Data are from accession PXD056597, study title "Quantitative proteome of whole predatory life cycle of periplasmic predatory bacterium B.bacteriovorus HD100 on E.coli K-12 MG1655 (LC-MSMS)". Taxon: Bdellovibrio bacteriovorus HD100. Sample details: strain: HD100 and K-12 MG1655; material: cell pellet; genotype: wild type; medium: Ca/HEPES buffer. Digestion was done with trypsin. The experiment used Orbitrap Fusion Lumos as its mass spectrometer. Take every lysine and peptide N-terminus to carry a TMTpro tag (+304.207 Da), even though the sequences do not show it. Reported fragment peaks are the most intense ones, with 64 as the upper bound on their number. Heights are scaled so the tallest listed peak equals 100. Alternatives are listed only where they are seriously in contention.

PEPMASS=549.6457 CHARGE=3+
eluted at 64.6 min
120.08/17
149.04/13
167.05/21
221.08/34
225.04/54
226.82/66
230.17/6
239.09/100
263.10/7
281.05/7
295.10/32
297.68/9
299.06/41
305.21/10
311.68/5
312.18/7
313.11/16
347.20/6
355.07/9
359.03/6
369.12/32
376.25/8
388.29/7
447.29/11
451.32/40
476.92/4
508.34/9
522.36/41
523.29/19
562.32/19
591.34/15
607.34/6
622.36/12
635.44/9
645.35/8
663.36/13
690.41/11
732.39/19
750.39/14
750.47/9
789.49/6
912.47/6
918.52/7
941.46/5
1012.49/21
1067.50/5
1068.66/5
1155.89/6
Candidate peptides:
1) AADTSFDLAK: very strong
Mods: only the fixed ones; Molecular formula: C61[13C]14H121N13[15N]4O23; Precursor mass error: -1.2 ppm; Explained intensity: 29%; Bond coverage: 9 of 9; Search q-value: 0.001; From protein: oxoglutarate dehydrogenase (succinyl-transferring) (sucA, Q6MJP2)
Assignments:
y2+ 522.36
y1+ 451.32
b7+ 1012.49
b5-H2O+ 732.39
b3+ 562.32
immonium F 120.08
b5+ 750.39
b4+ 663.36
b2+ 447.29
intact tag 305.21
y4+ 750.47
y3+ 635.44
b1+ 376.25
b4-H2O+ 645.35